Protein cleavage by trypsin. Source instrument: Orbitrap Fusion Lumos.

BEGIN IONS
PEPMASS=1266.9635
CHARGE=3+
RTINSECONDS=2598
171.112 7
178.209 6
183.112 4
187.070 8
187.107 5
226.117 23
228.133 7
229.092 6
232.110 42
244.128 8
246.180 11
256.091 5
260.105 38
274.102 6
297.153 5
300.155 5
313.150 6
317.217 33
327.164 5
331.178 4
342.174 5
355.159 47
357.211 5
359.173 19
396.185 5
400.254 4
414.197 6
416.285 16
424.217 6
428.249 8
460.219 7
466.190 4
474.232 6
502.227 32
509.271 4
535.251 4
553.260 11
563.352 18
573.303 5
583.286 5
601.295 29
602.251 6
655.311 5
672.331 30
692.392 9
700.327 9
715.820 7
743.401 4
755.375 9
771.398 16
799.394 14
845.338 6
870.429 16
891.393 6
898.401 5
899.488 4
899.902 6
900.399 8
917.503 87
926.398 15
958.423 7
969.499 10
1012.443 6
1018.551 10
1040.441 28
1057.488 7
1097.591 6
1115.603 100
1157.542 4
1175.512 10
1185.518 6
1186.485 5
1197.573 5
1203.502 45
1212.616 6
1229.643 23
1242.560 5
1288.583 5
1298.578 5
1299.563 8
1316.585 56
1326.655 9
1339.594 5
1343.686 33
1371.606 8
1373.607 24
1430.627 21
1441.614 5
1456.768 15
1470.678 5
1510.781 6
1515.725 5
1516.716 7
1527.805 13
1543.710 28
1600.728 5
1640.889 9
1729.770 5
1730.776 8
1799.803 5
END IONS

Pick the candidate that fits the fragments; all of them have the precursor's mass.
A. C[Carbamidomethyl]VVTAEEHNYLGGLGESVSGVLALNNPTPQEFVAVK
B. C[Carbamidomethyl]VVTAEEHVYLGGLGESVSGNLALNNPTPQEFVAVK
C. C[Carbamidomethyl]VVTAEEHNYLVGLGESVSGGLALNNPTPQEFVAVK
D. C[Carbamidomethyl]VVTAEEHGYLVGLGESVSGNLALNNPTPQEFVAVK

(A)
Ion types: b and y; matched: 27 for A, 17 for B, 21 for C and 17 for D.

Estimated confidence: almost certain, 99%
Annotation: 171.112: internal-LG; 187.070: internal-GE; 187.107: internal-SV; 226.117: internal-PQ; 228.133: internal-LN; 229.092: internal-NN; 232.110: a2; 244.128: internal-VSG; 246.180: y2; 256.091: internal-GES-H2O; 260.105: b2; 274.102: internal-GES; 300.155: internal-LGE; 313.150: internal-NPT; 317.217: y3; 327.164: internal-TPQ; 331.178: a3; 342.174: internal-LNN; 355.159: internal-PQE; 357.211: internal-SGVL; 359.173: b3; 416.285: y4; 424.217: internal-PTPQ; 460.219: b4; 502.227: internal-PQEF; 553.260: internal-PTPQE; 563.352: y5; 601.295: internal-PQEFV; 602.251: b10^2; 672.331: internal-PQEFVA; 692.392: y6; 700.327: internal-PTPQEF; 715.820: b13^2; 898.401: a8; 899.488: y8-H2O; 899.902: b17-H2O^2; 900.399: b17-NH3^2; 917.503: y8; 926.398: b8; 1012.443: a9; 1018.551: y9; 1040.441: b9; 1097.591: y10-H2O; 1115.603: y10; 1175.512: a10; 1186.485: b10-NH3; 1203.502: b10; 1212.616: y11-NH3; 1229.643: y11; 1288.583: a11; 1298.578: b11-H2O; 1299.563: b11-NH3; 1316.585: b11; 1326.655: y12-NH3; 1343.686: y12; 1373.607: b12; 1430.627: b13; 1456.768: y13; 1510.781: y14-NH3; 1515.725: a14; 1516.716: a14+i; 1527.805: y14; 1543.710: b14; 1600.728: b15; 1640.889: y15; 1729.770: b16; 1730.776: b16+i